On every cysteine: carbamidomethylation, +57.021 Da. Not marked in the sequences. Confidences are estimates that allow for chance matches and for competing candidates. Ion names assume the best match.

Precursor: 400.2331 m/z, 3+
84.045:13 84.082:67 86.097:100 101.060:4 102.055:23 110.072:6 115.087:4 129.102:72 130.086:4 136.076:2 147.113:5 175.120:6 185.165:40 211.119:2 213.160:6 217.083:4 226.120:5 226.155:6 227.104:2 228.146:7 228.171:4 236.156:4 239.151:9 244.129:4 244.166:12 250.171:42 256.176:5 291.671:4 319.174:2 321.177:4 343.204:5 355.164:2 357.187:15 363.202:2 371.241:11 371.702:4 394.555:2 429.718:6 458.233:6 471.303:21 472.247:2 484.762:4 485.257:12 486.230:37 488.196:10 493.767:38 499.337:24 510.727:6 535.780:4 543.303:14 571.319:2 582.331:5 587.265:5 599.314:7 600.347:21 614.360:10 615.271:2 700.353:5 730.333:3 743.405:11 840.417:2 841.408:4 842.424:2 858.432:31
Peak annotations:
147.113	y1
244.166	y2
499.337	y4
250.171	y4++
614.360	y5
743.405	y6
858.432	y7
429.718	y7++
493.767	y8++
543.303	y9++
213.160	b2
700.353	b6
129.102	y1-H2O
130.086	y1-NH3
226.155	y2-H2O
363.202	y6-H2O++
840.417	y7-H2O
841.408	y7-NH3
484.762	y8-H2O++
485.257	y8-NH3++
185.165	a2
394.555	parent-NH3+++
228.171	internal VK
244.129	internal KD
256.176	internal VR
488.196	internal KDED
84.045	imm E-H2O
84.082	imm K-NH3
86.097	imm L/I
102.055	imm E
Best candidate: LVKDEDVRPK
Chance of being right: 0.99
Modified residues: none
Elemental formula: C52H91N15O17
Monoisotopic mass: 1197.6717 Da
Mass error: +4.8 ppm
Share of listed intensity explained: 72%
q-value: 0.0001
Protein match: Mitotic checkpoint protein, BUB3 family protein (TGGT1_245470, A0A125YYJ7)
Protein positions: 319-328
Taxon: Toxoplasma gondii
Order not fixed by the main ion series: V7-R8

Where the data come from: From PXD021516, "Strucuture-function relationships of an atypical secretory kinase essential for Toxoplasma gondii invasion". Material from Toxoplasma gondii GT1 was analysed. Digestion was done with trypsin. For these measurements the instrument was Q Exactive Plus.